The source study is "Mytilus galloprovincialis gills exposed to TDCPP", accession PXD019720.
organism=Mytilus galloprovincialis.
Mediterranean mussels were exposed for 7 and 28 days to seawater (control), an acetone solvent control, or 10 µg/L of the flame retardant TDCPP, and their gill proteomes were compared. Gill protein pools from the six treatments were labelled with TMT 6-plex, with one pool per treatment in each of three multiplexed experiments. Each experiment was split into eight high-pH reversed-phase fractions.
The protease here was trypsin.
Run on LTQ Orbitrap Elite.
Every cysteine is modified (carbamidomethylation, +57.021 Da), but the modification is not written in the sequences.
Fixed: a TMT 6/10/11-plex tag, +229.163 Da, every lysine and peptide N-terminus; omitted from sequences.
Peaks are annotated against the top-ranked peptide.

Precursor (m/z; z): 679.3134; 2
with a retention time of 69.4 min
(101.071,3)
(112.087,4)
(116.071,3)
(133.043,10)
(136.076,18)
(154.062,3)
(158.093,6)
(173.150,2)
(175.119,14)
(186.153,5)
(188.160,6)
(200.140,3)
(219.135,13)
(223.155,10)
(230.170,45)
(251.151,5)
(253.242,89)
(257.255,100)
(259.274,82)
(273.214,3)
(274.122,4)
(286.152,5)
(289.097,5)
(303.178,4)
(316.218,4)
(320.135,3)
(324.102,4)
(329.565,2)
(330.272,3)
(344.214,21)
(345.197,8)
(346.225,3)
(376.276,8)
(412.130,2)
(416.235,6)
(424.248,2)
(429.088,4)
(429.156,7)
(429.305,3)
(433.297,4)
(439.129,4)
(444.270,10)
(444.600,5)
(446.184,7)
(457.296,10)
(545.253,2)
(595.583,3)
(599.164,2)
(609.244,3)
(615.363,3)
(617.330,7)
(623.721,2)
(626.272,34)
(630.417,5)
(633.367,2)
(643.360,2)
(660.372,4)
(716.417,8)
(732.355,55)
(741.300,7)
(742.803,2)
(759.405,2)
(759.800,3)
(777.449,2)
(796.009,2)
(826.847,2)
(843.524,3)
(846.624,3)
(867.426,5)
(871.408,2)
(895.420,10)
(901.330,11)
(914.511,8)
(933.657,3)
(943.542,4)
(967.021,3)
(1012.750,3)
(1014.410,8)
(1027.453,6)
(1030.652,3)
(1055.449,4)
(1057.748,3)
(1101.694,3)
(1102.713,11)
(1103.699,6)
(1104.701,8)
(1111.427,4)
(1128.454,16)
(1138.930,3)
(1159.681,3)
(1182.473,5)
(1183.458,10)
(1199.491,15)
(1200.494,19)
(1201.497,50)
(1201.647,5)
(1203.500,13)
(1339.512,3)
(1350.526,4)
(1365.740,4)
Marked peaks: 175.119 (y1+); 303.178 (y2+); 626.272 (y4+); 741.300 (y5+); 901.330 (y6+); 1014.410 (y7+); 344.214 (b1+); 457.296 (b2+); 617.330 (b3+); 732.355 (b4+); 895.420 (b5+); 1055.449 (b6+); 158.093 (y1-NH3+); 286.152 (y2-NH3+); 446.184 (y3-NH3+); 609.244 (y4-NH3+); 316.218 (a1+); 429.305 (a2+); 867.426 (a5+); 1027.453 (a6+); 439.129 (internal CDY); 599.164 (internal CDYC); 101.071 (immonium Q); 112.087 (immonium R-NH3); 133.043 (immonium C(cam)); 136.076 (immonium Y); 230.170 (whole tag)
Rank 1: NLCDYCQR
How sure: 99%
Runners-up: none found
Modified residues: only the fixed ones
Chemical formula: C52[13C]4H89N16[15N]O18S2
Calculated monoisotopic mass: 1356.6117 Da
Precursor error: +0.4 ppm
Share of listed intensity explained: 32%
Bonds covered: 7 of 7
Protein: Uncharacterized protein (MGAL_10B077281, A0A8B6ER28)
Residues whose order the peaks leave open: none